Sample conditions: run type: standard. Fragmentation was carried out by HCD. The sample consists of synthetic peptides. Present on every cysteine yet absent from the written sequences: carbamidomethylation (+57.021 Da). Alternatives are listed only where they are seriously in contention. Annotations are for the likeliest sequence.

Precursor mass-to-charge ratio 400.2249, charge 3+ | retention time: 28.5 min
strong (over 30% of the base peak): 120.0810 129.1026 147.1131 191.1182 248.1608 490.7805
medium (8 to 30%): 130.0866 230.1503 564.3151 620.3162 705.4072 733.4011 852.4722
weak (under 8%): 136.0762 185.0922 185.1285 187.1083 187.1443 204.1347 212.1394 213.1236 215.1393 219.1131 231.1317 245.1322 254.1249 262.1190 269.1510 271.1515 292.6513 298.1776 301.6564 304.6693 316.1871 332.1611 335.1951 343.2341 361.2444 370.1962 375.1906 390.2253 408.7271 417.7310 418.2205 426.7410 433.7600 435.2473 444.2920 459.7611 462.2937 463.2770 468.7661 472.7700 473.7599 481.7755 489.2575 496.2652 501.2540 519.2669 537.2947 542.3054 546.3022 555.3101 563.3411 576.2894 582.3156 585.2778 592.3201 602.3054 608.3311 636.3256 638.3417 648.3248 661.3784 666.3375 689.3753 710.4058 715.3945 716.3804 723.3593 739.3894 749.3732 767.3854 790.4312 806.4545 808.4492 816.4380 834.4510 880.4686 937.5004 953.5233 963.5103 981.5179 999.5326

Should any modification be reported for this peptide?
No modification to report.

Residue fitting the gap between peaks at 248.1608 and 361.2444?
The step is 113.0836; leucine or isoleucine (L/I) has residue mass 113.0841 and matches it.

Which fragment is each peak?
120.0810  immonium F
191.1182  a2
248.1608  y2
490.7805  y8^2
147.1131  y1
129.1026  y1-18
130.0866  y1-17
564.3151  y9^2
230.1503  y2-18
462.2937  y4
361.2444  y3
418.2205  internal FNR
481.7755  y8-18^2
219.1131  b2
187.1443  internal TL-28
489.2575  b4
215.1393  internal TL
271.1515  internal NR
563.3411  y5
555.3101  y9-18^2
519.2669  internal NRFT
710.4058  y6
433.7600  y7^2
298.1776  internal TTL-18
245.1322  b4^2
231.1317  y2-17
636.3256  b5
316.1871  internal TTL
262.1190  internal FN
608.3311  a5
343.2341  y3-18

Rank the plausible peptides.
AFNRFTTLTK - 99%

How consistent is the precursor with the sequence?
Calculation gives m/z 400.2241, hence an error of +1.9 ppm.

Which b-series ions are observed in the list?
b2, b4 and b5.

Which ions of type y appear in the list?
y1, y2, y3, y4, y5, y6, y7, y8 and y9.